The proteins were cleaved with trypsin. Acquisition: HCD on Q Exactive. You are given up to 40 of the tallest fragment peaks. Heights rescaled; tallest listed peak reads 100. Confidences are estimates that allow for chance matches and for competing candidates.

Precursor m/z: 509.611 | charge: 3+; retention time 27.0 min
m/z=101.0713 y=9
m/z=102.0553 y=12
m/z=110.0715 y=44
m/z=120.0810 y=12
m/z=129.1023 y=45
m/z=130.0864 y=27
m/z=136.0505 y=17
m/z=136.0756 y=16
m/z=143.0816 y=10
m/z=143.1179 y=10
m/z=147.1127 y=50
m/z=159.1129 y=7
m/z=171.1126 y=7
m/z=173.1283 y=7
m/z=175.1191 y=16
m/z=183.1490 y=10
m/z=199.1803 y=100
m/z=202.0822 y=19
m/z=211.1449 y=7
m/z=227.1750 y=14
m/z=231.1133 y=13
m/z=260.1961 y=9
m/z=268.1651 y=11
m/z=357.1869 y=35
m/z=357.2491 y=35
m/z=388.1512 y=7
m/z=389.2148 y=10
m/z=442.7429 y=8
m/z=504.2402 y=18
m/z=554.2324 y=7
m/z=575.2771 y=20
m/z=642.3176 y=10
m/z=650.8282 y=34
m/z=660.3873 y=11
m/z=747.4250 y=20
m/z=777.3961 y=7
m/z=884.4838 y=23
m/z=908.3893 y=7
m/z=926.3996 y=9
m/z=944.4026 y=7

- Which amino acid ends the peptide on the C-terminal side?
  Lysine, i.e. K.

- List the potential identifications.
  1. LISNSQHSTTTPLK (very high, 99%)

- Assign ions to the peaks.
  101.07 → imm Q
110.07 → imm H
129.10 → y1-H2O
130.09 → y1-NH3
147.11 → y1
183.15 → internal PL-CO
199.18 → a2
202.08 → internal SN
211.14 → internal PL
227.18 → b2
260.20 → y2
357.25 → y3
442.74 → y8²⁺
642.32 → y12-NH3²⁺
650.83 → y12²⁺
660.39 → y6
747.43 → y7
884.48 → y8

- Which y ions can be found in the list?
  y1, y2, y3, y6, y7, y8 and y12.